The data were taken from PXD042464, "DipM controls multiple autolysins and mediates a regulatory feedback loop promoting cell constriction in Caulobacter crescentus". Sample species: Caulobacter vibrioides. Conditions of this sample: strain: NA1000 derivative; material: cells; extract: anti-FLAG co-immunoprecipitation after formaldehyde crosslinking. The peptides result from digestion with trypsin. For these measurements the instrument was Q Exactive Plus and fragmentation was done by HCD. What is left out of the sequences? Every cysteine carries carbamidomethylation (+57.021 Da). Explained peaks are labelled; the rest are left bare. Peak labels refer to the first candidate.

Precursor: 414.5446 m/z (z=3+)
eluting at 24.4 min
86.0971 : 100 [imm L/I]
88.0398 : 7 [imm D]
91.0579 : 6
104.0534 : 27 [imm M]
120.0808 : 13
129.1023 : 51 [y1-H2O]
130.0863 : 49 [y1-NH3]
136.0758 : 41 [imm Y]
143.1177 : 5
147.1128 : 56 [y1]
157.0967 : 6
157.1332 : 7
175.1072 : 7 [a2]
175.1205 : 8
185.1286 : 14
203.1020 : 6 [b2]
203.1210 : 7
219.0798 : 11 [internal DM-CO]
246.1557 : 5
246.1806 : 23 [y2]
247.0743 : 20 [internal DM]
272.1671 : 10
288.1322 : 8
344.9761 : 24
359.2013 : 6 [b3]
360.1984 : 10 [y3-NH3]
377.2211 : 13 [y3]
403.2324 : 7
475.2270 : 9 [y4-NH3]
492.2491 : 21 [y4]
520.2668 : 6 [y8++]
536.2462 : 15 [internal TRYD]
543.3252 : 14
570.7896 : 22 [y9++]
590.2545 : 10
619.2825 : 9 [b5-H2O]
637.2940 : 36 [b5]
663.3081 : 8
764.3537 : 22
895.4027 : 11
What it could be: {"TTRYDIDMVK": 0.99}
Monoisotopic mass: 1240.6122 Da; Bond coverage: 8 of 9; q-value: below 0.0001; From protein: NADH-quinone oxidoreductase subunit I (nuoI, Q9A6Y4); Location: 93-102; Observed mass: 1240.612 Da; Residues the ladder does not order: Y4-D5